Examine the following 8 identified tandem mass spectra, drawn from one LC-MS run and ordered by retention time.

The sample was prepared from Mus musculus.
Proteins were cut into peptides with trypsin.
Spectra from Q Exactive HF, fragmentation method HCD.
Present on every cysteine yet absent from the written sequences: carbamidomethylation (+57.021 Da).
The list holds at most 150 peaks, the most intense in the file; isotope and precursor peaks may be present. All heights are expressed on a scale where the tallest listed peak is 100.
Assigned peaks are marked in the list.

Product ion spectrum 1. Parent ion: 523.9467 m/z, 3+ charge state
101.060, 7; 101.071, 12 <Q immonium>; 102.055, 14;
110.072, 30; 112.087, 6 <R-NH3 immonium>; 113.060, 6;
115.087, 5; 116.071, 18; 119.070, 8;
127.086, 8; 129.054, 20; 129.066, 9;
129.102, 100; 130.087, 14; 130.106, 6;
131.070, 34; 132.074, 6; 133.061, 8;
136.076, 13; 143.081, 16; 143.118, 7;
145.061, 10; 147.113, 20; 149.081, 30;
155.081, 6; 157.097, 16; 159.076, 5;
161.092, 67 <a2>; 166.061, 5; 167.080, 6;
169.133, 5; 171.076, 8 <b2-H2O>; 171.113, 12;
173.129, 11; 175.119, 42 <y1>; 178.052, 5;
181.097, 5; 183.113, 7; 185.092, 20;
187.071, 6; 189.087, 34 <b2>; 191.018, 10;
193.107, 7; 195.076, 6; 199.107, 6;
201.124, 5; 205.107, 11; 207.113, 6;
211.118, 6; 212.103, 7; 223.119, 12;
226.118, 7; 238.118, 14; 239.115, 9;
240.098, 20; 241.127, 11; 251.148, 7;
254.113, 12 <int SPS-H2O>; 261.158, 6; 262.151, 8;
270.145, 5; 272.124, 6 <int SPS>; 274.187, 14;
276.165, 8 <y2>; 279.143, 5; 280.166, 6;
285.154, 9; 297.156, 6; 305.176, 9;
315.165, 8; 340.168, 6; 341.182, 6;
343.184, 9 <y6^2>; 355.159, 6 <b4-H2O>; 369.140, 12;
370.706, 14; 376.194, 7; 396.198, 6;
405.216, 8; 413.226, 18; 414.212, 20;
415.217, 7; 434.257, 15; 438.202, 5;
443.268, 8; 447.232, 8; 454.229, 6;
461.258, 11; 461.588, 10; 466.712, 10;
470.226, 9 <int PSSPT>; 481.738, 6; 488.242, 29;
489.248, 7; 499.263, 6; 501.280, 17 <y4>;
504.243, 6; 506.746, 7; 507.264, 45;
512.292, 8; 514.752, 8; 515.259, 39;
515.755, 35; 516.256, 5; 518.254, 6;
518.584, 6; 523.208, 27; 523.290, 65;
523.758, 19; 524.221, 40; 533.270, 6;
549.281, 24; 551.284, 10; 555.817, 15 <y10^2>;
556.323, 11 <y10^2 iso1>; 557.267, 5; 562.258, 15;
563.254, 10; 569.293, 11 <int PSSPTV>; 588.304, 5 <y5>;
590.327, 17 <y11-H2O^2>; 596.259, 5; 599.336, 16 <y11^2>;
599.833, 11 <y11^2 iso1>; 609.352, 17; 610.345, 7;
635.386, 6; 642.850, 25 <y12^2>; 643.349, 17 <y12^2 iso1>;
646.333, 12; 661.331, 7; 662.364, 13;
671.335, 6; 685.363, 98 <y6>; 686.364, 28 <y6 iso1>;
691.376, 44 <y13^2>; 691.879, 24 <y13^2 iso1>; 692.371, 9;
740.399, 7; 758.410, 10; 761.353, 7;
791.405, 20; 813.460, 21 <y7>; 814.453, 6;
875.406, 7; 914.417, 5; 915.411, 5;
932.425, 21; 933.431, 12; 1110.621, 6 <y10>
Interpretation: TSPSSPTVKPSPQTR
Match probability: 99%
Alternatives: -
Bond coverage: 10 of 14

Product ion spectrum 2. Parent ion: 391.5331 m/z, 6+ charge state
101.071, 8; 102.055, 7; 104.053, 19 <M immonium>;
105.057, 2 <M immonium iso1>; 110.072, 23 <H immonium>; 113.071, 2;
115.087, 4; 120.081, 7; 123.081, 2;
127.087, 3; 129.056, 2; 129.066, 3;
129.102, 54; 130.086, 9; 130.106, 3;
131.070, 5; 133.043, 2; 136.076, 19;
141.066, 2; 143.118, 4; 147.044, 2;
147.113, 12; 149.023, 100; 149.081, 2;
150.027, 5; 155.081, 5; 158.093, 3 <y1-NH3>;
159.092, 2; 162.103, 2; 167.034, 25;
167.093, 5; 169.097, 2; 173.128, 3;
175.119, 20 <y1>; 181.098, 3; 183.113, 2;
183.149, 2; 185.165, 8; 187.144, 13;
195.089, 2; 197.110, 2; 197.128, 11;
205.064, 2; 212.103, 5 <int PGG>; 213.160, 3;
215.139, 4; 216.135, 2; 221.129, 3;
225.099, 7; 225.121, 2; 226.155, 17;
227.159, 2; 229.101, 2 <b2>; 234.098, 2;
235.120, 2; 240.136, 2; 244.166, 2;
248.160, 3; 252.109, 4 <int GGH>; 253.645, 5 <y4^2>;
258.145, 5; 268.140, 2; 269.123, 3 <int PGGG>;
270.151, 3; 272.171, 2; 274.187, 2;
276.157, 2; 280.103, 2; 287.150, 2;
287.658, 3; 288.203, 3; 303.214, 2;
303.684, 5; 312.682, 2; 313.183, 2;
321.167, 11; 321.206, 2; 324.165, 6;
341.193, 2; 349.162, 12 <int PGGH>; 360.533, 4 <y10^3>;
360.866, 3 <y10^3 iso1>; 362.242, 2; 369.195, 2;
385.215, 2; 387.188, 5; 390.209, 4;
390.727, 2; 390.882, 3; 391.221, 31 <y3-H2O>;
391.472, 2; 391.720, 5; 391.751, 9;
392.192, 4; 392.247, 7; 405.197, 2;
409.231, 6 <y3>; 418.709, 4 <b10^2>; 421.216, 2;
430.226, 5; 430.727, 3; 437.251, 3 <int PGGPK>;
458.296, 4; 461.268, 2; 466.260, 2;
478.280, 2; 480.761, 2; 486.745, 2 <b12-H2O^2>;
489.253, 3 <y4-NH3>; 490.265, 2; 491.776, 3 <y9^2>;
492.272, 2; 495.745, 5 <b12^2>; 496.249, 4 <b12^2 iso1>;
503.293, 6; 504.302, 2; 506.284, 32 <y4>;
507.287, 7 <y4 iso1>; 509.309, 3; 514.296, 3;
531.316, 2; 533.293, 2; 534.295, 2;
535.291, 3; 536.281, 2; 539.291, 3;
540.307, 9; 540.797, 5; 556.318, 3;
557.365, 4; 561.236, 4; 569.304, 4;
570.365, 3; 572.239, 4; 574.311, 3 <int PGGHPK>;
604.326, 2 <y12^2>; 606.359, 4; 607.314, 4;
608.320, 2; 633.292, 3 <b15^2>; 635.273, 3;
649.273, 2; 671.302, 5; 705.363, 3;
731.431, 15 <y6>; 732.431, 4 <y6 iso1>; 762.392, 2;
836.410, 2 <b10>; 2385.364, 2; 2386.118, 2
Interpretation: MPGGPKPGGGPGM[Oxidation]GAPGGHPKPPHR
Match probability: 85%
Alternatives: -
Bond coverage: 10 of 24

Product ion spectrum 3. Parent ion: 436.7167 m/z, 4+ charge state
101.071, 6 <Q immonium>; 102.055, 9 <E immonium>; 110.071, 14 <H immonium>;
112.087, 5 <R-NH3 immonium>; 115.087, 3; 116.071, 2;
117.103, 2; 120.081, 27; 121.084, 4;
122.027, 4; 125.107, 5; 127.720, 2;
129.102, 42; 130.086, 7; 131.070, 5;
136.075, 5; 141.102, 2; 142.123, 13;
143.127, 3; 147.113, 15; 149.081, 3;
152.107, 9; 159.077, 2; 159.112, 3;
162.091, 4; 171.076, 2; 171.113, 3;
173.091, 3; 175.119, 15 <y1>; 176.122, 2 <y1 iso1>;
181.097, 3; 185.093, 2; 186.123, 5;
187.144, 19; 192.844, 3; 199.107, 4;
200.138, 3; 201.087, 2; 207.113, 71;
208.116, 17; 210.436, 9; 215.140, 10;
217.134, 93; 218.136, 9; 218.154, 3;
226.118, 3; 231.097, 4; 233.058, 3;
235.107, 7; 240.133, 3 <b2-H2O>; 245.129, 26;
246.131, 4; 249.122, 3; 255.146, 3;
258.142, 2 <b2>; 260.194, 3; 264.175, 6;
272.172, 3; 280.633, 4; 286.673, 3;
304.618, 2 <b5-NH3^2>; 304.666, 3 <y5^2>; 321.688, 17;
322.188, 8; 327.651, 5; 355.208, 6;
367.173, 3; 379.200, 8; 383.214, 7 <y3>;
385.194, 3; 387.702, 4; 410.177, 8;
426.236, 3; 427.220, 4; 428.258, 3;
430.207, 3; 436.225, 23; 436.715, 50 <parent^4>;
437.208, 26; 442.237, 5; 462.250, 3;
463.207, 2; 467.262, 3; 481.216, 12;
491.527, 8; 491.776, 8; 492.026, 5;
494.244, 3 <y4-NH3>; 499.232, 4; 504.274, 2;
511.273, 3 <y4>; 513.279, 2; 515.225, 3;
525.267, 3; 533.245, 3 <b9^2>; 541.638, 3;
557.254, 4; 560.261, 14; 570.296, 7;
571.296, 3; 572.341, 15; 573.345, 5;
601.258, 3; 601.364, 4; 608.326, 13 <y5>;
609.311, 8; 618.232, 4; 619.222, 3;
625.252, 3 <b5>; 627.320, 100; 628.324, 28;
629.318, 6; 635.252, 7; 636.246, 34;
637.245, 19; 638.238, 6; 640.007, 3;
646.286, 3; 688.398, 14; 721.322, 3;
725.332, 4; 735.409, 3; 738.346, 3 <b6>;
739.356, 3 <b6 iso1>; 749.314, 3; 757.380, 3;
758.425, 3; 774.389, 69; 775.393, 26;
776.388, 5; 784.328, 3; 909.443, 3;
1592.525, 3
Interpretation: KEDHDLPTEAPQAHR
Match probability: 90%
Alternatives: -
Bond coverage: 8 of 14

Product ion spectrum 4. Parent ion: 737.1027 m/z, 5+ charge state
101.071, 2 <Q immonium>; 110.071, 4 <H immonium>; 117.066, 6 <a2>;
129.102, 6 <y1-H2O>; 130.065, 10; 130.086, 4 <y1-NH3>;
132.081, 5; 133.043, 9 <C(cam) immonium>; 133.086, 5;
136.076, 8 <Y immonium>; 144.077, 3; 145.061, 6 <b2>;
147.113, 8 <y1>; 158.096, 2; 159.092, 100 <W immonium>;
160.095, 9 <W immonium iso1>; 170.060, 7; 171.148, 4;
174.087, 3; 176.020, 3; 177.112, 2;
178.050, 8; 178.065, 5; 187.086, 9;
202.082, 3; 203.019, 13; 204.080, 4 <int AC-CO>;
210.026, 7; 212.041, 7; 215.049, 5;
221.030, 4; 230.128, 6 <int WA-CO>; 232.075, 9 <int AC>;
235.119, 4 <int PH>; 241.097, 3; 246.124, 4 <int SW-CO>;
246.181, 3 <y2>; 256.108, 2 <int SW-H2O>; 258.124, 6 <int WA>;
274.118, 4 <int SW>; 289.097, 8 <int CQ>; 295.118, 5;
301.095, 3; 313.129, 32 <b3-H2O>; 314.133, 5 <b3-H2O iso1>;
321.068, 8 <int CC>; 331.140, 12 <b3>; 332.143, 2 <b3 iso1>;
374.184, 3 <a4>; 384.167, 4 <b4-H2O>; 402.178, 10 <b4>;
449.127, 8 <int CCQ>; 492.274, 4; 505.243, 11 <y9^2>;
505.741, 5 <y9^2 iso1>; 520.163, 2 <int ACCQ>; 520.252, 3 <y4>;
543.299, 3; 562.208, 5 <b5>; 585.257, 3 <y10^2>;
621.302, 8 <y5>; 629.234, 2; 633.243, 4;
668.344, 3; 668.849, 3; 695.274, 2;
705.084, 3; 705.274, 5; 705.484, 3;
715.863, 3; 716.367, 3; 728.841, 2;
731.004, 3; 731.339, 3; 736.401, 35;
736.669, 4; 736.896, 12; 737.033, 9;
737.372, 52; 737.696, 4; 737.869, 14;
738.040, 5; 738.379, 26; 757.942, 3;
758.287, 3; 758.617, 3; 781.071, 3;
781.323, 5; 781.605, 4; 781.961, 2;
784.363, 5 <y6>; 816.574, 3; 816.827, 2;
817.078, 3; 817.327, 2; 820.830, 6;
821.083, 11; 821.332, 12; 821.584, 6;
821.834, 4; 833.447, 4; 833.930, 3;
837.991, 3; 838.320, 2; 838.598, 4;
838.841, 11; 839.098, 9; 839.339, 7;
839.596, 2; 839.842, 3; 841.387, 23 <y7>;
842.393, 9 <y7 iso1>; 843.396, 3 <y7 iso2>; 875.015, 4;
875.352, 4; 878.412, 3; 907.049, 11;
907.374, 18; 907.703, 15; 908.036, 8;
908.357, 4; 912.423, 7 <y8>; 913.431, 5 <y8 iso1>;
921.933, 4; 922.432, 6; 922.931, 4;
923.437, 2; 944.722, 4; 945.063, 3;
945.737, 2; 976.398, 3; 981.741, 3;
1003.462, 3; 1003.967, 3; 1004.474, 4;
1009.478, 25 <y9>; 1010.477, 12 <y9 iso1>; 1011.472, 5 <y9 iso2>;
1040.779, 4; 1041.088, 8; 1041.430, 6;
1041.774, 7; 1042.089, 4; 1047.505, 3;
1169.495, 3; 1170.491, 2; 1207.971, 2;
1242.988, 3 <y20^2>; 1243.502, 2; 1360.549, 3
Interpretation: GSWACCQLPHAVCCEDRQHCCPAGYTCNVK
Match probability: 99%
Alternatives: -
Bond coverage: 14 of 29

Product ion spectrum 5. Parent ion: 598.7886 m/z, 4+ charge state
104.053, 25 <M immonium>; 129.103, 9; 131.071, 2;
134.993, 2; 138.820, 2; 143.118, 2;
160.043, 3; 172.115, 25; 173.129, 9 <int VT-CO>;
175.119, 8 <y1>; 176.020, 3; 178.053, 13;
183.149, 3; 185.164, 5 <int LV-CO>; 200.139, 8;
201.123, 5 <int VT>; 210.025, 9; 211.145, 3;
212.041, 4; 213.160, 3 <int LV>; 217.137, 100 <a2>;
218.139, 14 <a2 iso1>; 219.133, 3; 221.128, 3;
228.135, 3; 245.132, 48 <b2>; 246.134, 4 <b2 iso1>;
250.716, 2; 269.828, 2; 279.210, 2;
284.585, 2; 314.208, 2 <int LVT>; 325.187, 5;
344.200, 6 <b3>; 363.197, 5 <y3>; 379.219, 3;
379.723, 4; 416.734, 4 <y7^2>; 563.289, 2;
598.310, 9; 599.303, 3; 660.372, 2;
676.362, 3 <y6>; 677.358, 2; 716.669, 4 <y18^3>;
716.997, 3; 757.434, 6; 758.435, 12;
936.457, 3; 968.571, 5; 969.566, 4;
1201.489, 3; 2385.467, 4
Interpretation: MLVTPENEDRMEDRLAETSR
Match probability: 90%
Alternatives: -
Bond coverage: 6 of 19

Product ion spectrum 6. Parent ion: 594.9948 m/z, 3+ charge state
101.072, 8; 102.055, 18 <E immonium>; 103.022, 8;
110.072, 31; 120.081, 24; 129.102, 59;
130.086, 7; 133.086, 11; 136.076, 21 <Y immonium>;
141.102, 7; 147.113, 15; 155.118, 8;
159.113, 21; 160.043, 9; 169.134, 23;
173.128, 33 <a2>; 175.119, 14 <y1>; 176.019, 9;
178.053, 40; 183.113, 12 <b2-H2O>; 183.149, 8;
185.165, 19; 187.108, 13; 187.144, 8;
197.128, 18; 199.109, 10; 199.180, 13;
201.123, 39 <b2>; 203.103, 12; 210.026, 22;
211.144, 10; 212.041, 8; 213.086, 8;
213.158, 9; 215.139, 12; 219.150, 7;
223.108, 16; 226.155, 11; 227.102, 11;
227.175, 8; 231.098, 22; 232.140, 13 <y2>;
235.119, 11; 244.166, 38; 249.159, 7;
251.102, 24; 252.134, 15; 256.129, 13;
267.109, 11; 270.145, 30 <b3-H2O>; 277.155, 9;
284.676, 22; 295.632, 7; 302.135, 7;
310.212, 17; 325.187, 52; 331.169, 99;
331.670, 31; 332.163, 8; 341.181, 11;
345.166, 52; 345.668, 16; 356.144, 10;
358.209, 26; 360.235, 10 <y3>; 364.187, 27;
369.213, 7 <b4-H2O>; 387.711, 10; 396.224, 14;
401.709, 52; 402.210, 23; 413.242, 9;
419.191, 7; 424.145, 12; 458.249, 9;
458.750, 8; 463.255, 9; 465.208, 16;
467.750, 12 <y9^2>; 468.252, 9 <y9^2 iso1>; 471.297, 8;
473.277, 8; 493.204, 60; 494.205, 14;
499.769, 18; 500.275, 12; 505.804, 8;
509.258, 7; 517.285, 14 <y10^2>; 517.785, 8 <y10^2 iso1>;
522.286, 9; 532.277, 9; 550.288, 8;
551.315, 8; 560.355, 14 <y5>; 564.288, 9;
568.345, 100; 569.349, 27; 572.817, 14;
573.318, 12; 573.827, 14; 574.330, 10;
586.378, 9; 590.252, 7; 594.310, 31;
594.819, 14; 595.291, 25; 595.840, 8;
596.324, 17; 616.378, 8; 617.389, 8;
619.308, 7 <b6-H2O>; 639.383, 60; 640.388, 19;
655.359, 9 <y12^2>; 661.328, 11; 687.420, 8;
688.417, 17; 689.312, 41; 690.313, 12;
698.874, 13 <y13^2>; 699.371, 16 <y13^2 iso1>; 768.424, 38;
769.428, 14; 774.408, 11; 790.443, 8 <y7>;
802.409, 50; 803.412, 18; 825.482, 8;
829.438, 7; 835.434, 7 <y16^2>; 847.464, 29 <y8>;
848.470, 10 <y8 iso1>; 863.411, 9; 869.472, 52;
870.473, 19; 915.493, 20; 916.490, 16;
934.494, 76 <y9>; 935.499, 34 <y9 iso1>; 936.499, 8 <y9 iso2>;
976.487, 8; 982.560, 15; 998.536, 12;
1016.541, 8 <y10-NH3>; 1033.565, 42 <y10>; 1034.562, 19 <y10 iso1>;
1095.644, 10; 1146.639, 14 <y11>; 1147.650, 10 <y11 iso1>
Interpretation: LSSVSYLVSGTESIKGR
Match probability: 99%
Alternatives: -
Bond coverage: 13 of 16

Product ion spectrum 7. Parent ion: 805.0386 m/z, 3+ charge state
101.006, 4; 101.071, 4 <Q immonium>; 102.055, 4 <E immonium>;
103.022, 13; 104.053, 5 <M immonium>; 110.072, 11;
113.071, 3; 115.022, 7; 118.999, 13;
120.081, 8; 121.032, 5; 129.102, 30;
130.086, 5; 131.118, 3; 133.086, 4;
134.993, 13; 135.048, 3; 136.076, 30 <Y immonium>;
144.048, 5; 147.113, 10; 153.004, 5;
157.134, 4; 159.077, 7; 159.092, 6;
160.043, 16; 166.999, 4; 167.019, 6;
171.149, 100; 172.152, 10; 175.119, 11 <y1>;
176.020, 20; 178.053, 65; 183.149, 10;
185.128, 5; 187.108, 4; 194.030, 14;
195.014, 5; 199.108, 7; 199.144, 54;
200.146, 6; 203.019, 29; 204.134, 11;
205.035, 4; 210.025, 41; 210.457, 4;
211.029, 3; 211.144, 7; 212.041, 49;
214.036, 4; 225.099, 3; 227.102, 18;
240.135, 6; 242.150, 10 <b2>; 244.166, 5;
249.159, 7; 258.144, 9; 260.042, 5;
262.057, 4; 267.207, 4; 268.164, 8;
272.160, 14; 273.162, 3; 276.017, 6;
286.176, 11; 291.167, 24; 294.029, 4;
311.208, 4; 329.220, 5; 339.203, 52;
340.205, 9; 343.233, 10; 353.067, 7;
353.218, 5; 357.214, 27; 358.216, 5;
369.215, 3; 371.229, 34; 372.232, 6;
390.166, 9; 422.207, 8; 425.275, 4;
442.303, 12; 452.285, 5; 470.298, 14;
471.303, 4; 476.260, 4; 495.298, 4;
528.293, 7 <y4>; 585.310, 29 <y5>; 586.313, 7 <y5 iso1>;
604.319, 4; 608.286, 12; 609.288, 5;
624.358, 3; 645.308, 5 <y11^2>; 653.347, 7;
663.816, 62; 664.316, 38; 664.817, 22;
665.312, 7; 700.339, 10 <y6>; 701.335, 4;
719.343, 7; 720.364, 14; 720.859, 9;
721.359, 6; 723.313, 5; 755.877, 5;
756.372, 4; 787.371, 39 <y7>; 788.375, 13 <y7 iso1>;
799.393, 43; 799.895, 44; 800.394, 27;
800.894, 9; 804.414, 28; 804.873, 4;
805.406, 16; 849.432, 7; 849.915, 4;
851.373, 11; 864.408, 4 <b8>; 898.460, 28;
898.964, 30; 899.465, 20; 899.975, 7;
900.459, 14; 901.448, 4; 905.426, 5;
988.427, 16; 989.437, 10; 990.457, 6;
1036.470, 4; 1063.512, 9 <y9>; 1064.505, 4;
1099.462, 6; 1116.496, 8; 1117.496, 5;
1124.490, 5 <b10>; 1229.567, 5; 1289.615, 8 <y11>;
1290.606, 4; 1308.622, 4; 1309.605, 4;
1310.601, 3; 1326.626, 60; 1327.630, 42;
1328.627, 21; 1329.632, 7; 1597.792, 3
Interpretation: LQYGTSVDMEPEYISDGPQQR
Match probability: 90%
Alternatives: -
Bond coverage: 9 of 20

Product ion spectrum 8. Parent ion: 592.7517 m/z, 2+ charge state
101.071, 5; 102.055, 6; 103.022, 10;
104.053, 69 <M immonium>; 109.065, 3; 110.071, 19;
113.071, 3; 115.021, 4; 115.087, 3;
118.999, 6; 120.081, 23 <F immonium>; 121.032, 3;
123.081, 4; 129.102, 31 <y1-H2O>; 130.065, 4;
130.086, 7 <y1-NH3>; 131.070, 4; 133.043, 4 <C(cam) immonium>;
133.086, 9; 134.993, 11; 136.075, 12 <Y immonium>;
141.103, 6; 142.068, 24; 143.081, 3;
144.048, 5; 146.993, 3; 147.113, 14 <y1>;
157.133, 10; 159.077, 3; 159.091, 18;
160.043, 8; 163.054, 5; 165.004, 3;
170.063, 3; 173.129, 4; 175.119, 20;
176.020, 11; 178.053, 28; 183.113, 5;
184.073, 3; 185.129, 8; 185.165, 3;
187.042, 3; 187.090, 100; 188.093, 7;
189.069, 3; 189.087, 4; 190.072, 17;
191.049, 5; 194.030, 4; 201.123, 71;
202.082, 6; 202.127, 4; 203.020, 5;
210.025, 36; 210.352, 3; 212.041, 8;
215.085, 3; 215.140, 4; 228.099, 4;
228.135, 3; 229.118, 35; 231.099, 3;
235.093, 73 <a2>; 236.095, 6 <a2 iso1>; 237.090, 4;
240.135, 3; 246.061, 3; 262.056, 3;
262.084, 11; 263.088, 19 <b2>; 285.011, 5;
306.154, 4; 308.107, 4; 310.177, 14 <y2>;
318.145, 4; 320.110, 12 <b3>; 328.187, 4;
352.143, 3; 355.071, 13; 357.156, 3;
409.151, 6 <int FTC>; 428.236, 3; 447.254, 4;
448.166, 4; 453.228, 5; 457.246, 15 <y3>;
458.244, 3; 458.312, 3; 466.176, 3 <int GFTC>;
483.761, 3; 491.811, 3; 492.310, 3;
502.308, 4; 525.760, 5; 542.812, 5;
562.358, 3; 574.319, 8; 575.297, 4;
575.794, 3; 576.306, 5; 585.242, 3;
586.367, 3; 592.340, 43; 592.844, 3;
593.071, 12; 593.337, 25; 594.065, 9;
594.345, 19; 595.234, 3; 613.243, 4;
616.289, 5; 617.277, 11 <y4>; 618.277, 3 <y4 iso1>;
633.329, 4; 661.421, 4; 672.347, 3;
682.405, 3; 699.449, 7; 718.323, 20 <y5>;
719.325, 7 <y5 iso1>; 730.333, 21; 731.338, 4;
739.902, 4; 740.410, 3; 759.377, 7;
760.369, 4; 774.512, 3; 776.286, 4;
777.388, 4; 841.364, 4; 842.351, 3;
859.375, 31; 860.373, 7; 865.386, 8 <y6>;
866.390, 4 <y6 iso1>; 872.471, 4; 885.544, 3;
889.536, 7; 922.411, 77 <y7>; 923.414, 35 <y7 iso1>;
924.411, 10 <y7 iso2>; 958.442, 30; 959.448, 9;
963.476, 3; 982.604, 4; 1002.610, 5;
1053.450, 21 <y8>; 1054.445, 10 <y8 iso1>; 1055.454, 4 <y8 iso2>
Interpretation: MMGFTCFYK
Match probability: 99%
Alternatives: -
Bond coverage: 8 of 8